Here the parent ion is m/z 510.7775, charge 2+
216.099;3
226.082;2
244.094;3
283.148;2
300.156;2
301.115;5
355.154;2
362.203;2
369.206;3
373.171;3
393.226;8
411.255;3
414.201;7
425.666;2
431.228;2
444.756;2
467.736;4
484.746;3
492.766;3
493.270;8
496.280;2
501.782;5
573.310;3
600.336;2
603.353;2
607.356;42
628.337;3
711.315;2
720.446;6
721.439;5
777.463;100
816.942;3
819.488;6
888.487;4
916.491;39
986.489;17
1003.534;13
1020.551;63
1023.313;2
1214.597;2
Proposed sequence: NEGLK(+86.04)FAR
Probability: 0.90
Formula: C45H73N13O14; Calculated monoisotopic mass: 1019.5400 Da; Share of listed intensity explained: 65%; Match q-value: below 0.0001; Source protein: Ras-related protein Rab-18 (Rab18, P35293); Position in protein: 134-141; Residues the ladder does not order: N1-E2, F6-R8
Annotated peaks:
- 393.226: y3 +FAR
- 607.356: y4 +K(+86.04)
- 720.446: y5 +L
- 777.463: y6 +G
- 244.094: b2 +NE
- 301.115: b3 +G
- 414.201: b4 +L
- 628.337: b5 +K(+86.04)
- 888.487: y7-H2O
- 444.756: y7-H2O 2+
- 226.082: b2-H2O
- 216.099: a2
- 600.336: a5
- 1020.551: prec
- 300.156: internal EGL

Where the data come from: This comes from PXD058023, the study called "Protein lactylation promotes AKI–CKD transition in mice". Sample from Mus musculus. Conditions of this sample: material: kidney. Enzymatic digestion was performed using trypsin. Measurements were performed with timsTOF Pro as the instrument. Where isotope peaks gave a fragment's charge, it was converted to its singly charged m/z.